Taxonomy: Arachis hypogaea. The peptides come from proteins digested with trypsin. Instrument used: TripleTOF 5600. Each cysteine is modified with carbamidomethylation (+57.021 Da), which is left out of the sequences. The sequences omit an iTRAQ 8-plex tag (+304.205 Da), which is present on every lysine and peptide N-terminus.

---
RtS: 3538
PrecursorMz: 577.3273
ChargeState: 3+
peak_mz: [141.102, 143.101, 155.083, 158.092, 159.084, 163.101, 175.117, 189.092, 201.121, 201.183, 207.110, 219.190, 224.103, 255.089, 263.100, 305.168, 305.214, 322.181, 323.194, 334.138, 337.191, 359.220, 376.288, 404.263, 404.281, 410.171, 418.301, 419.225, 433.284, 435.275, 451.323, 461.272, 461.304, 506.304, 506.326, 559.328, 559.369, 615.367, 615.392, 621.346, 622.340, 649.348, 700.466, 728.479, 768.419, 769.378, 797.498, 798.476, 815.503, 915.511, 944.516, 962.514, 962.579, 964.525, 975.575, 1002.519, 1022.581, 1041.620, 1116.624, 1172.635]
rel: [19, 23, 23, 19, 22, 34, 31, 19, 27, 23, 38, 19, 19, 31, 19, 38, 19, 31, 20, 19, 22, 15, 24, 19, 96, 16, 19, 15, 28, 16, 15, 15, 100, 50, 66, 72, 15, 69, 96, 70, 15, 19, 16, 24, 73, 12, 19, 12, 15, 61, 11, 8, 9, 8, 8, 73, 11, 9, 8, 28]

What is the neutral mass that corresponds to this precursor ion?
In daltons, 1728.960, from (m/z − 1.00728) × 3.

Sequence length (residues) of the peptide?
A total of 13 residues.

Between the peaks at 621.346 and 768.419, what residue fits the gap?
Observed difference: 147.073. Matching residue: phenylalanine (F). Residue mass: 147.068.

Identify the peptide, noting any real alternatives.
VGPGISFFDAIFR (prob. 99%)

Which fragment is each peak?
175.117 y1
435.275 y3
506.304 y4
621.346 y5
768.419 y6
1002.519 y8
1172.635 y10
404.281 b1
461.304 b2
615.367 b4
728.479 b5
815.503 b6
962.579 b7
158.092 y1-NH3
305.168 y2-NH3
797.498 b6-H2O
376.288 a1
410.171 internal FFD
305.214 whole tag

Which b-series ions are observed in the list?
b1, b2, b4, b5, b6 and b7.

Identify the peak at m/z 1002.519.
Assignment for m/z 1002.519: y8, i.e. the last 8 residues (SFFDAIFR), charge 1+.

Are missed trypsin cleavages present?
Missed sites: 0.

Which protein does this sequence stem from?
4-alpha-glucanotransferase (Ahy_A10g048682, A0A445B5M7), residues 398 to 410; number of other genes with the same peptide: 2.